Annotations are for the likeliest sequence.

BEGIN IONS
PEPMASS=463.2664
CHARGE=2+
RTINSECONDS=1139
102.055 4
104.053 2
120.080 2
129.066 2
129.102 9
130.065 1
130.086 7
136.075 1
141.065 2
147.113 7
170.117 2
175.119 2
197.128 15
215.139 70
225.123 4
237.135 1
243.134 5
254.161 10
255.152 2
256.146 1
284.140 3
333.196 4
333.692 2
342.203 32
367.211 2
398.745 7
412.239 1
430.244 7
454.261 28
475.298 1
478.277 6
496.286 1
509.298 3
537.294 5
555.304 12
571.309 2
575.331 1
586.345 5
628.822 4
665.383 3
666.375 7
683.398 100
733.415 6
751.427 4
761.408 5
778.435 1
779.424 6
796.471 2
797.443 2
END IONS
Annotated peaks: y1 at 147.113; y3 at 430.244; y4 at 586.345; y5 at 683.398; y5²⁺ at 342.203; y6²⁺ at 398.745; b2 at 243.134; b4 at 496.286; b6 at 779.424; y1-H2O at 129.102; y1-NH3 at 130.086; y5-NH3 at 666.375; y5-NH3²⁺ at 333.692; b2-H2O at 225.123; b4-H2O at 478.277; b5-H2O at 575.331; b6-H2O at 761.408; a1 at 102.055; a2 at 215.139; a6 at 751.427; precursor-H2O²⁺ at 454.261; internal PR at 254.161; internal PW-CO at 256.146; internal PW at 284.140; internal PRPW at 537.294
Best match: ELPRPWK (0.99)
PTMs: none
Molecular formula: C44H68N12O10
Precursor mass error: +0.1 ppm
Backbone bonds with an ion: 5 of 6
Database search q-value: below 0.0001
Species: Akkermansia muciniphila
Observed mass: 924.518 Da
Order not shown by the fragments: P5-W6

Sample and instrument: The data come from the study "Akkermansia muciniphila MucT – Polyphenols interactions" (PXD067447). Taxon: Akkermansia muciniphila ATCC BAA-835. The sample: strain: MucT (ATCC BAA-835); material: cells; medium: basal medium; treatment: vehicle control; time: 21 h. Proteolysis was carried out with trypsin. MS/MS on Orbitrap Exploris 480, fragmentation by HCD.